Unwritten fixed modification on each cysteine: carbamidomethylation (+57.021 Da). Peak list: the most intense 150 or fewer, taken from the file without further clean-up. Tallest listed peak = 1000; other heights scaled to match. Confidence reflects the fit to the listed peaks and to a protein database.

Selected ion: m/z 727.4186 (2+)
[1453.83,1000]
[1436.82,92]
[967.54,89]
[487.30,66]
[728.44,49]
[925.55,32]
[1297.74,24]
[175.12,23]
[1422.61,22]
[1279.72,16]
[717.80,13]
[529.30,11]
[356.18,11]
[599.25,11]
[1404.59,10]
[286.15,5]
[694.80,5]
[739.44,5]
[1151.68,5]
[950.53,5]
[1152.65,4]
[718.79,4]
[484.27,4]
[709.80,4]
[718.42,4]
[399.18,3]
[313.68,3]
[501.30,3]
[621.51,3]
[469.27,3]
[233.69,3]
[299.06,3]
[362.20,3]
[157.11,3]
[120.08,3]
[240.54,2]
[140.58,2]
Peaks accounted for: 157.11 is y1-H2O | 175.12 is y1 | 286.15 is y2-NH3 | 313.68 is b6^2 | 399.18 is b4-NH3 | 484.27 is b9^2 | 487.30 is y4 | 501.30 is a5 | 529.30 is b5 | 718.42 is precursor-H2O^2 | 739.44 is b7 | 925.55 is y8 | 950.53 is b9-NH3 | 967.54 is b9 | 1151.68 is b11 | 1152.65 is y10-NH3 | 1279.72 is b12 | 1297.74 is y12 | 1453.83 is precursor
Peptide candidates:
1. RGAMIPLLDLAQR (fairly high, 90%)
Calculated monoisotopic mass: 1452.8235 Da; Precursor error: -0.6 ppm; Explained intensity: 84%; Cleavages seen: 7 of 12; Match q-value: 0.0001

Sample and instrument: Species listed for the study: Spodoptera frugiperda and Trichoplusia ni. Sample conditions: strain: High Five; material: cells; extract: tryptic peptides, high pH reversed-phase prefractionated; method: MaxQuant Andromeda peak list, HCD FTMS. Proteolysis was carried out with trypsin. The software merged each recognised isotope cluster into one peak at charge 1.